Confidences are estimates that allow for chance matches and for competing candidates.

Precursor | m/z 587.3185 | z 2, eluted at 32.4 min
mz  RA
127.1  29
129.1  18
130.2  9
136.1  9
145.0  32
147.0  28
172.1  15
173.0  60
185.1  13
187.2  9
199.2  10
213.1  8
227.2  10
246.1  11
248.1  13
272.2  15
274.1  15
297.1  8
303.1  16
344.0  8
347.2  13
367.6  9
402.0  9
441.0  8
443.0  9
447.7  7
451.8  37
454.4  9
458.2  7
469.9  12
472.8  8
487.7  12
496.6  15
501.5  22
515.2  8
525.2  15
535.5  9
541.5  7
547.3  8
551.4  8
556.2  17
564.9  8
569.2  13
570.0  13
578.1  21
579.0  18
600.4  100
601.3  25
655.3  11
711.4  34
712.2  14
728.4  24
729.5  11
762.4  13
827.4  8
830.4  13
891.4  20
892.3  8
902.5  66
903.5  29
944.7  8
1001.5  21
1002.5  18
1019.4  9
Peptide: TAVC(+71.04)QPGVVTK, likely
Matched peaks: 147.0 [y1]; 248.1 [y2]; 347.2 [y3]; 600.4 [y6]; 728.4 [y7]; 902.5 [y8]; 451.8 [y8++]; 1001.5 [y9]; 501.5 [y9++]; 173.0 [b2]; 272.2 [b3]; 827.4 [b8]; 129.1 [y1-H2O]; 711.4 [y7-NH3]; 556.2 [b5-H2O]; 145.0 [a2]; 601.3 [y6 isotope]; 729.5 [y7 isotope]; 903.5 [y8 isotope]

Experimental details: The digest was prepared with trypsin. Instrument used: Orbitrap Fusion. Fragmentation used: HCD. Low-resolution MS/MS; allow 0.5 m/z on fragment masses.